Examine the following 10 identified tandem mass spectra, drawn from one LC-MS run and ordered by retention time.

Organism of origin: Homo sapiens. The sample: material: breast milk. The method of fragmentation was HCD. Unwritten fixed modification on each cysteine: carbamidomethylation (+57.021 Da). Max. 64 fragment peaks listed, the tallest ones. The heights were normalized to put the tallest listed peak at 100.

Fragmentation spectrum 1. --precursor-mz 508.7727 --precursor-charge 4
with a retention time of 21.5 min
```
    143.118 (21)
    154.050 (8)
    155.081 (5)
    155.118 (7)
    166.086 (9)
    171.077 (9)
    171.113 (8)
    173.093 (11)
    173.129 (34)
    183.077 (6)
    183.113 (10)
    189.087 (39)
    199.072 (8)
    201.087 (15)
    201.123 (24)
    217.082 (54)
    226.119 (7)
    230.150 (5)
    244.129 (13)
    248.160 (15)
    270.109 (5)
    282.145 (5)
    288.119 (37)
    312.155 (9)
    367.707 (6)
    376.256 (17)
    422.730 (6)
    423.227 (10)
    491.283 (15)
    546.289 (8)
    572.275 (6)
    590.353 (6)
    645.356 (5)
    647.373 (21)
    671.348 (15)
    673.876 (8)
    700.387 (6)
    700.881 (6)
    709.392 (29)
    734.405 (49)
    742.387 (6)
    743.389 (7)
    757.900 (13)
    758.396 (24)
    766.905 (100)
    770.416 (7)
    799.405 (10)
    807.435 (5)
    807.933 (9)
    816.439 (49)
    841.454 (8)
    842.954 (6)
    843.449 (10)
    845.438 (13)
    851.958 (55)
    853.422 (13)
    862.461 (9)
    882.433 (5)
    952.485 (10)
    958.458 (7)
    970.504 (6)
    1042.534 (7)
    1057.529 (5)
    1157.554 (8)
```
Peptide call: LSEAVDATRGAVQSGVDKTK
Confidence: secure
Elemental formula: C84H146N26O32
Intensity explained: 82%
Matched peaks: int(AV-CO) = 143.118, int(AT-H2O) = 155.081, int(AV) = 171.113, int(AT) = 173.093, a(2)+ = 173.129, int(EA-H2O) = 183.077, b(2)-H2O+ = 183.113, int(SE-CO) = 189.087, int(SE-H2O) = 199.072, int(EA) = 201.087, b(2)+ = 201.123, int(SE) = 217.082, y(2)-H2O+ = 230.150, int(DK) = 244.129, y(2)+ = 248.160, int(SEA-H2O) = 270.109, int(SEA) = 288.119, b(3)-H2O+ = 312.155, y(7)++ = 367.707, y(3)+ = 376.256, y(8)-H2O++ = 422.730, y(8)-NH3++ = 423.227, y(4)+ = 491.283, y(5)+ = 590.353, y(6)+ = 647.373, y(13)++ = 673.876, y(14)-H2O++ = 700.387, y(14)-NH3++ = 700.881, y(14)++ = 709.392, y(7)+ = 734.405, y(15)-H2O++ = 757.900, y(15)-NH3++ = 758.396, y(15)++ = 766.905, y(16)-H2O++ = 807.435, y(16)-NH3++ = 807.933, y(16)++ = 816.439, y(17)-H2O++ = 842.954, y(17)-NH3++ = 843.449, y(8)-NH3+ = 845.438, y(17)++ = 851.958, y(8)+ = 862.461

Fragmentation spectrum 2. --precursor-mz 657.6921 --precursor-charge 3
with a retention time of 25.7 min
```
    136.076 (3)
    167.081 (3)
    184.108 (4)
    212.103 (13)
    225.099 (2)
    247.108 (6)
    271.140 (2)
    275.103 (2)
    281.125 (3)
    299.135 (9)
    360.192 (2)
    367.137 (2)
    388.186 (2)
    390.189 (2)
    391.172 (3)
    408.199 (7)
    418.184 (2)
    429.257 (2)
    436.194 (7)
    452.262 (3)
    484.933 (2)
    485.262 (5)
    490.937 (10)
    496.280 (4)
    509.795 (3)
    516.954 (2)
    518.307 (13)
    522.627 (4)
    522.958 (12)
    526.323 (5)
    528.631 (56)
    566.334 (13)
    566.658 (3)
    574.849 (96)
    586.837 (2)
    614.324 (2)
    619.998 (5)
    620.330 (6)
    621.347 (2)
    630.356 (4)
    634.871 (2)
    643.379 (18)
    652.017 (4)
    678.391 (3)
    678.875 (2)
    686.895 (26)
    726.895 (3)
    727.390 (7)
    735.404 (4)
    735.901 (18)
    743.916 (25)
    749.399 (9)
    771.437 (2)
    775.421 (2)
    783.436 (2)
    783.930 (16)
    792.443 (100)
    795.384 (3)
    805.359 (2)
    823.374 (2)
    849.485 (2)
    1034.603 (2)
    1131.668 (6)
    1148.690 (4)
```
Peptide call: (-17.03)-QYLPNSHPPTVVRRPNL
Confidence: probable
Elemental formula: C89H139N27O24
Intensity explained: 74%
Matched peaks: Y immonium = 136.076, int(PN-CO) = 184.108, int(PN) = 212.103, int(SH) = 225.099, a(2)+ = 247.108, b(2)+ = 275.103, int(PNS-H2O) = 281.125, int(PNS) = 299.135, a(3)+ = 360.192, b(3)+ = 388.186, int(PNSH) = 436.194, y(9)++ = 526.323, y(14)+++ = 528.631, y(10)-NH3++ = 566.334, y(10)++ = 574.849, y(11)-NH3++ = 634.871, y(11)++ = 643.379, parent-NH3+++ = 652.017, y(12)++ = 686.895, y(13)-NH3++ = 735.404, y(13)++ = 743.916, y(14)-H2O++ = 783.436, y(14)-NH3++ = 783.930, y(14)++ = 792.443, a(7)+ = 795.384, b(7)-H2O+ = 805.359, b(7)+ = 823.374, y(9)-NH3+ = 1034.603, y(10)-NH3+ = 1131.668, y(10)+ = 1148.690

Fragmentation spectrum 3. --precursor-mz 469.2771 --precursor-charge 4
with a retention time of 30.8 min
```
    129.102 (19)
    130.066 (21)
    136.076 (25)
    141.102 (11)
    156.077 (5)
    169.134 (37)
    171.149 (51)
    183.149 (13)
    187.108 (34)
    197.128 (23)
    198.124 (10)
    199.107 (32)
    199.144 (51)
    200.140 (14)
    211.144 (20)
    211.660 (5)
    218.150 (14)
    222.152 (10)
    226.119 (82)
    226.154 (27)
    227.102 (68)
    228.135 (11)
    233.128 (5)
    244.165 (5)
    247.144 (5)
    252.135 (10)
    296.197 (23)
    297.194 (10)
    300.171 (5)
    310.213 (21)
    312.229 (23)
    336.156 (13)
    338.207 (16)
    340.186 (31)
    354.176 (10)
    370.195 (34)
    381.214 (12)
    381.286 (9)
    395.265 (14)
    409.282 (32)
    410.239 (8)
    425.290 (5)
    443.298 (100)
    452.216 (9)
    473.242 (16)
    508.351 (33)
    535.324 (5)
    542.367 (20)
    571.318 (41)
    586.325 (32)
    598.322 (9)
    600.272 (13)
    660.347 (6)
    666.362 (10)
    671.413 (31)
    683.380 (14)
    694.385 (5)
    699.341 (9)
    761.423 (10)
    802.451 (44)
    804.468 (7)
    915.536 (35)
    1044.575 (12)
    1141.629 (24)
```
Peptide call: VVLPVPQPEIMEVPKAK
Confidence: secure
Elemental formula: C87H148N20O23S
Intensity explained: 51%
Matched peaks: y(1)-H2O+ = 129.102, a(2)+ = 171.149, b(2)+ = 199.144, y(2)-H2O+ = 200.140, y(2)+ = 218.150, y(4)++ = 222.152, int(PKA) = 297.194, int(VLP) = 310.213, b(3)+ = 312.229, int(PEI) = 340.186, y(10)+++ = 381.214, a(4)+ = 381.286, b(4)+ = 409.282, y(4)-H2O+ = 425.290, y(4)+ = 443.298, int(PQPE) = 452.216, int(IMEV) = 473.242, b(5)+ = 508.351, y(5)+ = 542.367, y(10)++ = 571.318, int(PEIME) = 600.272, y(6)+ = 671.413, int(PEIMEV) = 699.341, y(7)+ = 802.451, y(8)+ = 915.536, y(9)+ = 1044.575, y(10)+ = 1141.629

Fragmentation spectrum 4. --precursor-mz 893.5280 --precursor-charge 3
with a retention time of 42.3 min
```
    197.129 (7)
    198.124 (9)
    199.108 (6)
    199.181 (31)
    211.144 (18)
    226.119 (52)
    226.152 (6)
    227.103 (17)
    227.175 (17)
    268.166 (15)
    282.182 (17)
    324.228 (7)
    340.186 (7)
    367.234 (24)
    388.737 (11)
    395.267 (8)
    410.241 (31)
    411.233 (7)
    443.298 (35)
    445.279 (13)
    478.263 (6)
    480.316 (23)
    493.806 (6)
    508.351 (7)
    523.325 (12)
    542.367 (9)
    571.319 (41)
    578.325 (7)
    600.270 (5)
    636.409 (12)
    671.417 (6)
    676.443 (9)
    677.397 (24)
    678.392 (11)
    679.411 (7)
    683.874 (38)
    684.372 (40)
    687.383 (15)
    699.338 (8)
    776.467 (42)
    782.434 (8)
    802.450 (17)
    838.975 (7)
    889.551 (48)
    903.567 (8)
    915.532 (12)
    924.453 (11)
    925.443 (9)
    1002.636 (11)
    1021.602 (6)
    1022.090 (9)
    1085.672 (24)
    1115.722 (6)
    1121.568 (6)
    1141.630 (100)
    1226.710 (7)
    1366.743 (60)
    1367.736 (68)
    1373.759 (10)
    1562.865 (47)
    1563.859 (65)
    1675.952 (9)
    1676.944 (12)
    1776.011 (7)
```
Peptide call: ILPLAQPAVVLPVPQ(+0.98)PEIMEVPKAK
Confidence: probable
Not ruled out: ILPLAQPAVVLPVPQPEIMEVPKAK isolated at M+1 [outside chance]
Elemental formula: C126H212N28O33S
Intensity explained: 64%
Matched peaks (best match): int(PV) = 197.129, int(QP-CO) = 198.124, int(PQ(+0.98)-CO) = 199.108, a(2)+ = 199.181, int(LP) = 211.144, int(QP) = 226.119, int(PQ(+0.98)) = 227.103, b(2)+ = 227.175, int(PAV) = 268.166, int(PLA) = 282.182, b(3)+ = 324.228, int(PEI) = 340.186, int(PAVV) = 367.234, int(LPLA) = 395.267, int(PLAQ) = 410.241, y(4)+ = 443.298, int(PAVVL) = 480.316, b(5)+ = 508.351, y(5)+ = 542.367, y(10)++ = 571.319, int(PEIME) = 600.270, b(6)+ = 636.409, y(6)+ = 671.417, y(12)++ = 684.372, int(PEIMEV) = 699.338, y(14)++ = 782.434, y(7)+ = 802.450, y(15)++ = 838.975, b(9)+ = 903.567, y(8)+ = 915.532, b(10)+ = 1002.636, y(19)++ = 1022.090, b(11)+ = 1115.722, y(10)+ = 1141.630, y(23)++ = 1226.710, y(12)+ = 1367.736, y(14)+ = 1563.859, y(15)+ = 1676.944, y(16)+ = 1776.011

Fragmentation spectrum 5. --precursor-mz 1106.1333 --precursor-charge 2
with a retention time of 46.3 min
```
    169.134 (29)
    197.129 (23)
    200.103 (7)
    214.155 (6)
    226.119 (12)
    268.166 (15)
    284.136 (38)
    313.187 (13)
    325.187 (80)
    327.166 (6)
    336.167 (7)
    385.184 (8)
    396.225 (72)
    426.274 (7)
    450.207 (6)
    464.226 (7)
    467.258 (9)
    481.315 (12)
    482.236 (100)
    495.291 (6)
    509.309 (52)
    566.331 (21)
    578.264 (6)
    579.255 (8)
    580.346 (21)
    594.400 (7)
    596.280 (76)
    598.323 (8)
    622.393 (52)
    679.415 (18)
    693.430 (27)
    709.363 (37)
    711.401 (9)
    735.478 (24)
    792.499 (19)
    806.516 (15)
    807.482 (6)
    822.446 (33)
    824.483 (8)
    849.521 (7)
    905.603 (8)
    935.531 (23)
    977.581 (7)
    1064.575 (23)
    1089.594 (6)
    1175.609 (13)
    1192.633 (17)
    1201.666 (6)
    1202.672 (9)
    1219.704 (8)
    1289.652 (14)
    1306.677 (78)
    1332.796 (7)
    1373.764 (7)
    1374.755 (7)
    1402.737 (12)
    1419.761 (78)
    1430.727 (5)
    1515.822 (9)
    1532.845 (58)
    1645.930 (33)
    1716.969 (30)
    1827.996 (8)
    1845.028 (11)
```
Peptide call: AVPVQALLLNQELLLNPTHQ
Confidence: secure
Elemental formula: C100H167N27O29
Intensity explained: 82%
Matched peaks: int(VP-CO) = 169.134, int(VP) = 197.129, int(QA) = 200.103, b(3)+ = 268.166, y(2)+ = 284.136, int(QAL) = 313.187, int(PVQ) = 325.187, int(PTH) = 336.167, y(3)+ = 385.184, int(PVQA) = 396.225, int(QALL) = 426.274, int(NPTH) = 450.207, y(4)-H2O+ = 464.226, y(4)+ = 482.236, b(5)+ = 495.291, int(PVQAL) = 509.309, b(6)+ = 566.331, y(5)-H2O+ = 578.264, y(5)-NH3+ = 579.255, y(5)+ = 596.280, int(PVQALL) = 622.393, b(7)+ = 679.415, y(6)+ = 709.363, b(8)+ = 792.499, y(7)+ = 822.446, y(8)+ = 935.531, y(9)+ = 1064.575, y(10)-NH3+ = 1175.609, y(10)+ = 1192.633, y(11)-NH3+ = 1289.652, y(11)+ = 1306.677, y(12)-NH3+ = 1402.737, y(12)+ = 1419.761, y(13)-NH3+ = 1515.822, y(13)+ = 1532.845, y(14)+ = 1645.930, y(15)+ = 1716.969, y(16)-NH3+ = 1827.996, y(16)+ = 1845.028

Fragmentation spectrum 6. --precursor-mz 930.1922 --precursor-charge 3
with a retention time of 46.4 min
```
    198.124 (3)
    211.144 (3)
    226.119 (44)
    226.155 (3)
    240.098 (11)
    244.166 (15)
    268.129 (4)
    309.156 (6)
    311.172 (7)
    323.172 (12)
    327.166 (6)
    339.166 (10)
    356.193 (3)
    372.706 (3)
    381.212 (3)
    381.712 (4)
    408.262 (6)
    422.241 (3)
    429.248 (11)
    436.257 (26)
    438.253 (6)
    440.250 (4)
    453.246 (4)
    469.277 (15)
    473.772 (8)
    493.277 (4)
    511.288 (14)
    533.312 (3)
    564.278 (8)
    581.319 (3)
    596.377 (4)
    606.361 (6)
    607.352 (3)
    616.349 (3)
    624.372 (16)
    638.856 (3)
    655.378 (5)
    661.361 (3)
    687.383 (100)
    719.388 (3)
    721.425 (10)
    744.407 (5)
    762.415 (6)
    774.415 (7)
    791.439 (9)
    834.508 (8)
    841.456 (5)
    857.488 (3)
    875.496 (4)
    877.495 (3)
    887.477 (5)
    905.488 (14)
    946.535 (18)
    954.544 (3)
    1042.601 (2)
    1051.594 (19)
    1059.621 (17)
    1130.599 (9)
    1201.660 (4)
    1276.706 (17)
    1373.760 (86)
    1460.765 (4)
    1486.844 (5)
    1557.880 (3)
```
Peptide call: QQVPQPIPQTLALPPQPLWSVPQPK isolated at M+1
Confidence: probable
Elemental formula: C131H207N33O34
Intensity explained: 72%
Matched peaks: int(PQ-CO) = 198.124, int(PI) = 211.144, int(PQ) = 226.119, y(2)-H2O+ = 226.155, b(2)-NH3+ = 240.098, y(2)+ = 244.166, int(PQT-H2O) = 309.156, int(PQP) = 323.172, int(PQT) = 327.166, b(3)-NH3+ = 339.166, b(3)+ = 356.193, int(VPQP) = 422.241, int(PQPI) = 436.257, int(IPQT) = 440.250, b(4)+ = 453.246, y(4)+ = 469.277, int(PQTLA) = 511.288, int(PQPIP) = 533.312, b(5)-NH3+ = 564.278, int(PQTLAL) = 624.372, y(11)++ = 638.856, y(6)+ = 655.378, y(12)++ = 687.383, int(PPQPLW) = 719.388, b(7)-NH3+ = 774.415, b(7)+ = 791.439, y(7)+ = 841.456, y(8)+ = 954.544, y(9)+ = 1051.594, y(11)+ = 1276.706, y(12)+ = 1373.760, y(13)+ = 1486.844, y(14)+ = 1557.880

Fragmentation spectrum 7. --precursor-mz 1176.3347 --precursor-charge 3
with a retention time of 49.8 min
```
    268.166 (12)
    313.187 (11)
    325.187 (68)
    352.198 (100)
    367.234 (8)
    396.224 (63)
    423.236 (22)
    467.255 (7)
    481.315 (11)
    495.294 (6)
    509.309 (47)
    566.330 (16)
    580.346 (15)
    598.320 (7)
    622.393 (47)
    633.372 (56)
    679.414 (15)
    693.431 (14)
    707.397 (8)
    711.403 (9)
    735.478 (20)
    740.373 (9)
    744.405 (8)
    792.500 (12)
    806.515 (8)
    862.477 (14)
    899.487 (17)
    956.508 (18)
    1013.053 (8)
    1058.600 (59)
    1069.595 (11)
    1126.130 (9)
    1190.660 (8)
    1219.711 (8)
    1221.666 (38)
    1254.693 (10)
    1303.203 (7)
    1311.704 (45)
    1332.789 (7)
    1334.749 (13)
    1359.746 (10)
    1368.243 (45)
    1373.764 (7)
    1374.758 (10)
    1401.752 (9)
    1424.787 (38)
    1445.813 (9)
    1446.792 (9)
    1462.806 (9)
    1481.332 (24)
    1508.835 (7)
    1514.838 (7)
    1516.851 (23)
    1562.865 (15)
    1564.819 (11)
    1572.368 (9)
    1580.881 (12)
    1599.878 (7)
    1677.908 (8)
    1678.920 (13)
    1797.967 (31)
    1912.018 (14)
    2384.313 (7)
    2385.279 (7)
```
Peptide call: AVPVQALLLNQELLLNPTHQIYPVTQPLAPVH
Confidence: secure
Elemental formula: C164H264N42O44
Intensity explained: 81%
Matched peaks: b(3)+ = 268.166, int(QAL) = 313.187, int(PVQ) = 325.187, y(3)+ = 352.198, b(4)+ = 367.234, int(PVQA) = 396.224, y(4)+ = 423.236, b(5)+ = 495.294, int(PVQAL) = 509.309, b(6)+ = 566.330, int(PVQALL) = 622.393, y(6)+ = 633.372, b(7)+ = 679.414, int(PTHQIY) = 740.373, y(7)-NH3+ = 744.405, b(8)+ = 792.500, y(8)+ = 862.477, y(16)++ = 899.487, y(17)++ = 956.508, y(18)++ = 1013.053, y(10)+ = 1058.600, y(19)++ = 1069.595, y(20)++ = 1126.130, y(21)++ = 1190.660, y(11)+ = 1221.666, y(22)++ = 1254.693, y(23)-NH3++ = 1303.203, y(23)++ = 1311.704, y(12)+ = 1334.749, y(24)-NH3++ = 1359.746, y(24)++ = 1368.243, y(25)++ = 1424.787, y(13)+ = 1462.806, y(26)++ = 1481.332, y(27)++ = 1516.851, y(28)-NH3++ = 1572.368, y(28)++ = 1580.881, y(14)+ = 1599.878, y(16)+ = 1797.967, y(17)+ = 1912.018

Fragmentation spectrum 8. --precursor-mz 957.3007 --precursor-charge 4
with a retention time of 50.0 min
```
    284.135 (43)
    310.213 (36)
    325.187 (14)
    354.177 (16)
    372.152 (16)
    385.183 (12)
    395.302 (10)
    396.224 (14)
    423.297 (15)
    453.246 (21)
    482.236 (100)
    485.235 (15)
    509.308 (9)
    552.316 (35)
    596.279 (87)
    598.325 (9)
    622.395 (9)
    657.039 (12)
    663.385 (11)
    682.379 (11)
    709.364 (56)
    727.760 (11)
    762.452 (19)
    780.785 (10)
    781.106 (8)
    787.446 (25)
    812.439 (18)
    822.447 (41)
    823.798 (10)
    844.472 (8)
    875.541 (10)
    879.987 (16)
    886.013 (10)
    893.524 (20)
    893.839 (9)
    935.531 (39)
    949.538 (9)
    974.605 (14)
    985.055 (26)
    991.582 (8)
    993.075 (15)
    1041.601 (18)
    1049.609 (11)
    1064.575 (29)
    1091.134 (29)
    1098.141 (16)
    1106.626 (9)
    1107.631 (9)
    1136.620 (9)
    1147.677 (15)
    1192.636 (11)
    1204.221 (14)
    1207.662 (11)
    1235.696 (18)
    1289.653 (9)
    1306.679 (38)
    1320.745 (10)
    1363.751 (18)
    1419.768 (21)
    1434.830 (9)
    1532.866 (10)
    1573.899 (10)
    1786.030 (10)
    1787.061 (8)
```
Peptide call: VLPIPQQVVPYPQRAVPVQALLLNQELLLNPTHQ
Confidence: secure
Elemental formula: C177H289N47O47
Intensity explained: 68%
Matched peaks: y(2)+ = 284.135, b(3)+ = 310.213, int(PVQ) = 325.187, int(PQQ) = 354.177, int(NQE) = 372.152, y(3)+ = 385.183, a(4)+ = 395.302, int(PVQA) = 396.224, b(4)+ = 423.297, int(PQQV) = 453.246, y(4)+ = 482.236, int(LNQE) = 485.235, int(PVQAL) = 509.308, int(PQQVV) = 552.316, y(5)+ = 596.279, int(PVQALL) = 622.395, int(PIPQQV) = 663.385, y(6)+ = 709.364, y(7)+ = 822.447, b(8)+ = 875.541, b(16)++ = 893.524, y(8)+ = 935.531, b(9)+ = 974.605, b(18)++ = 991.582, y(9)+ = 1064.575, b(20)++ = 1091.134, b(21)++ = 1147.677, y(10)+ = 1192.636, b(22)++ = 1204.221, y(11)-NH3+ = 1289.653, y(11)+ = 1306.679, y(12)+ = 1419.768, b(16)+ = 1786.030

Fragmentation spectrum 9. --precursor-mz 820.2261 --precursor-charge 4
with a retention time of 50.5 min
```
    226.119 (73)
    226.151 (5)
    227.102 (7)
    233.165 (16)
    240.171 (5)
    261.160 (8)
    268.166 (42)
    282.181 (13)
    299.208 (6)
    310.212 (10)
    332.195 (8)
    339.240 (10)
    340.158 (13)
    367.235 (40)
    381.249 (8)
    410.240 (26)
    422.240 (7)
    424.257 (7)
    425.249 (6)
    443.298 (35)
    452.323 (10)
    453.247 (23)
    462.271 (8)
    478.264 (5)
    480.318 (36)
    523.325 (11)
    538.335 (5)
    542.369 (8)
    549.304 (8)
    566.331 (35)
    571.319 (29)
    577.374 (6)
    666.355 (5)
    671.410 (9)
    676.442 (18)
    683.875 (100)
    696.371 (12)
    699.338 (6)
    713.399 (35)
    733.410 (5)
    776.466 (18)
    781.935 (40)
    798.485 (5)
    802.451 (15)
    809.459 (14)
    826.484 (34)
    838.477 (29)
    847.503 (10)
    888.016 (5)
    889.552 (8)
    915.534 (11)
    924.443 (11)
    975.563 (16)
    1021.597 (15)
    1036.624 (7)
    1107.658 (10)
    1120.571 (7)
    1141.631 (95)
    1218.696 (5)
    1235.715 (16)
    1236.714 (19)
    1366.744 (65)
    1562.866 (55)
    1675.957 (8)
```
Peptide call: FLPQNILPLAQPAVVLPVPQPEIMEVPKAK isolated at M+1
Confidence: probable
Elemental formula: C155H254N36O39S
Intensity explained: 83%
Matched peaks: int(PQ) = 226.119, int(PE) = 227.102, a(2)+ = 233.165, b(2)+ = 261.160, int(PAV) = 268.166, int(PLA) = 282.181, int(VLP) = 310.212, int(PAVV) = 367.235, int(PLAQ) = 410.240, int(PVPQ) = 422.240, y(4)+ = 443.298, int(LPQN) = 453.247, int(PAVVL) = 480.318, y(5)+ = 542.369, int(PQNIL) = 566.331, y(10)++ = 571.319, int(PAVVLP) = 577.374, y(6)+ = 671.410, y(12)++ = 683.875, b(6)-NH3+ = 696.371, int(PEIMEV) = 699.338, b(6)+ = 713.399, y(13)++ = 733.410, y(14)++ = 781.935, a(7)+ = 798.485, y(7)+ = 802.451, b(7)-NH3+ = 809.459, b(7)+ = 826.484, y(15)++ = 838.477, y(16)++ = 888.016, y(8)+ = 915.534, y(19)++ = 1021.597, b(9)+ = 1036.624, b(10)+ = 1107.658, y(10)+ = 1141.631, b(11)-NH3+ = 1218.696, b(11)+ = 1235.715, b(11)+ iso1 = 1236.714, y(12)+ = 1366.744, y(14)+ = 1562.866, y(15)+ = 1675.957

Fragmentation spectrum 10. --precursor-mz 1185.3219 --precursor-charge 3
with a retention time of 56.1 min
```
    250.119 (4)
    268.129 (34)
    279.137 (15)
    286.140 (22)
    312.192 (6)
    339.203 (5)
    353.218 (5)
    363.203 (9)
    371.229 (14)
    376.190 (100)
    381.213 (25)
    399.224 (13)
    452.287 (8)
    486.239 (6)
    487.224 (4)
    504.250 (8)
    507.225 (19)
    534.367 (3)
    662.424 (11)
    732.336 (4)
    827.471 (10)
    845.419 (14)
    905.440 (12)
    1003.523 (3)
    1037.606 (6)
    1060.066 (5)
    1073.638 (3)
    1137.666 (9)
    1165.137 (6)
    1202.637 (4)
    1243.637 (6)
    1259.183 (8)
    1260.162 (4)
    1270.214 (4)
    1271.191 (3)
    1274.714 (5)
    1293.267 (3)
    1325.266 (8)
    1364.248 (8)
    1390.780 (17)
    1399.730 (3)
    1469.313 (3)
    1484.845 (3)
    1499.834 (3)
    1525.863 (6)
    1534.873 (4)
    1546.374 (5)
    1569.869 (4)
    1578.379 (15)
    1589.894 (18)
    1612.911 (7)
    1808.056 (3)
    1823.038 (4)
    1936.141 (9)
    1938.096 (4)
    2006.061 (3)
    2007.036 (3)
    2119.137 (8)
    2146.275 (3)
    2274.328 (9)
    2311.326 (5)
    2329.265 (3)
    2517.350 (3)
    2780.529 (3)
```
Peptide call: SPTIPFFDPQIPKLTDLENLHLPLPLLQPLM(+15.99)
Confidence: probable
Elemental formula: C168H265N37O45S
Intensity explained: 72%
Matched peaks: b(3)-H2O+ = 268.129, y(2)+ = 279.137, b(3)+ = 286.140, y(3)-CH4SO+ = 312.192, int(PQI) = 339.203, a(4)+ = 371.229, y(3)+ = 376.190, b(4)-H2O+ = 381.213, b(4)+ = 399.224, int(PLLQ) = 452.287, y(4)-H2O+ = 486.239, y(4)-NH3+ = 487.224, y(4)+ = 504.250, int(PFFD) = 507.225, int(PLPLL) = 534.367, int(PLPLLQ) = 662.424, int(PFFDPQ) = 732.336, y(7)+ = 827.471, b(8)+ = 905.440, y(9)+ = 1037.606, b(21)++ = 1202.637, b(11)+ = 1243.637, b(22)++ = 1259.183, y(23)-CH4SO++ = 1293.267, y(23)++ = 1325.266, b(24)++ = 1364.248, b(26)++ = 1469.313, b(27)++ = 1525.863, y(27)-CH4SO++ = 1546.374, y(27)-NH3++ = 1569.869, y(27)++ = 1578.379, b(28)++ = 1589.894, y(20)+ = 2311.326, b(22)+ = 2517.350